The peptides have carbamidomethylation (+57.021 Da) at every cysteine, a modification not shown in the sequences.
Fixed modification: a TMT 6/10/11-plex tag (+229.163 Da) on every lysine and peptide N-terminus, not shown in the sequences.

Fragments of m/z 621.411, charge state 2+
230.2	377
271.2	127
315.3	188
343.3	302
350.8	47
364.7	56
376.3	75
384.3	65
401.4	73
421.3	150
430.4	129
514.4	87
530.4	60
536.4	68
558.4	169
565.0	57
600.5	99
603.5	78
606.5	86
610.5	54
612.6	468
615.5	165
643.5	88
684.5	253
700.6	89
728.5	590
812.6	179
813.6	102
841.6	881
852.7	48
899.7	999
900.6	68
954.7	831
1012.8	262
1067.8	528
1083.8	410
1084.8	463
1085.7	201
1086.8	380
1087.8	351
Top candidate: LSQGILIIR, probability 0.99
Mods: only the fixed ones
Intensity explained: 66%
Backbone bonds with an ion: 8 of 8
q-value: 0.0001
Source protein: Probable splicing factor YJU2B (YJU2B, P13994)
Species: Homo sapiens
Measured neutral mass: 1240.807 Da
Residues whose order the peaks leave open: none
Ions assigned:
- 401.4: y3
- 514.4: y4
- 684.5: y6
- 812.6: y7
- 899.7: y8
- 343.3: b1
- 430.4: b2
- 558.4: b3
- 615.5: b4
- 728.5: b5
- 841.6: b6
- 954.7: b7
- 1067.8: b8
- 271.2: y2-17
- 384.3: y3-17
- 610.5: y5-17
- 315.3: a1
- 530.4: a3
- 700.6: a5
- 612.6: parent-18(2+)
- 813.6: y7 M+1
- 900.6: y8 M+1

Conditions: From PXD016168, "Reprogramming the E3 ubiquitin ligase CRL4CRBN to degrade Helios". This one is from Homo sapiens. The sample: run type: fraction series; strain: Jurkat; material: cells; health: T-cell acute lymphoblastic leukemia cell line; time: 4 hours; tmt channels: vehicle (DMSO) x3, ALV1 1 µM, ALV2 1 µM; fraction: 14. Peptides were generated by digestion with trypsin. Precursors were fragmented using CID; instrument: Orbitrap Fusion Lumos. Fragment m/z values are accurate only to about 0.5.